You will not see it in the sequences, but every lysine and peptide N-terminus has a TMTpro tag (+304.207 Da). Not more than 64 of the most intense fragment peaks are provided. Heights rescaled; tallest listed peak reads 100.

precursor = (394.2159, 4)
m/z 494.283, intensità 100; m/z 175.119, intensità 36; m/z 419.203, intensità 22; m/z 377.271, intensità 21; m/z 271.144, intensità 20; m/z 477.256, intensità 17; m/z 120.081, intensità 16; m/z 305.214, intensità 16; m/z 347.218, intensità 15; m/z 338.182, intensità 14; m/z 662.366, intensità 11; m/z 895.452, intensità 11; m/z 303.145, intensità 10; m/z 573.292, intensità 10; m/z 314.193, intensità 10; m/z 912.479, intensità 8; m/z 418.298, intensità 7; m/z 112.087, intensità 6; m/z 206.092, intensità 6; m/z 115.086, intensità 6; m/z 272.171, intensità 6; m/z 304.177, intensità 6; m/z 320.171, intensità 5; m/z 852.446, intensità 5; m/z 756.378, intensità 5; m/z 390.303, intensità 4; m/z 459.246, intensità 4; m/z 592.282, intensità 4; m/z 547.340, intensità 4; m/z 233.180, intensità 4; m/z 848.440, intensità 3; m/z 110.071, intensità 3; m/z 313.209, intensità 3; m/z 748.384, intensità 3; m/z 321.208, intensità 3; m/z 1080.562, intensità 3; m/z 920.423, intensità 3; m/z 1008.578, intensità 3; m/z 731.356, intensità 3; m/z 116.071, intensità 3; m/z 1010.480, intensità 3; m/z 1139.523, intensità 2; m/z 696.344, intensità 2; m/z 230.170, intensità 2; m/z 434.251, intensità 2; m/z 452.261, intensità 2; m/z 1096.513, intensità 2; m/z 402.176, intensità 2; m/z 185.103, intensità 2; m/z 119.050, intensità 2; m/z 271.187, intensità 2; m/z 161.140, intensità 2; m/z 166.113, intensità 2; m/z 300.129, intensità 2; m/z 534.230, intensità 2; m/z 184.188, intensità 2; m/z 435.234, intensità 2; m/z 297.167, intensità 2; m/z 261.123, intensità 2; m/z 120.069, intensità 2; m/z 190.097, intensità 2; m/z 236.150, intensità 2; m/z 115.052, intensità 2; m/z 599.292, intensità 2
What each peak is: y1 +R = 175.119, y2++ +R = 166.113, y3 +Y = 494.283, y6 +FRD = 912.479, b1 +L = 418.298, b2 +E = 547.340, b3 +D = 662.366, b6 +FRD = 1080.562, y2-H2O = 313.209, y2-NH3 = 314.193, y3-NH3 = 477.256, y4-NH3 = 592.282, y5-NH3 = 748.384, y6-NH3 = 895.452, y7-NH3 = 1010.480, y8-NH3 = 1139.523, a1 = 390.303, int FR = 304.177, int YR = 320.171, int DFR = 419.203, int DFRD = 534.230, imm(R-NH3) = 112.087, imm(F) = 120.081, cleaved tag = 305.214
ID: LEDFRDYRR (almost certain, 99%)
Molecular formula: C63[13C]7H109N19[15N]2O20
Explained intensity: 62%
Backbone bonds with an ion: 6 of 8
Order not shown by the fragments: F4-D6

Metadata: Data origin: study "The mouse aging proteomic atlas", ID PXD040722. Source organism: Mus musculus. Conditions of this sample: strain: C57BL/6J; genotype: wild type; mixed in run: ages 6, 15, 24 and 30 months. Digest: trypsin. MS/MS acquired on Orbitrap Fusion Lumos.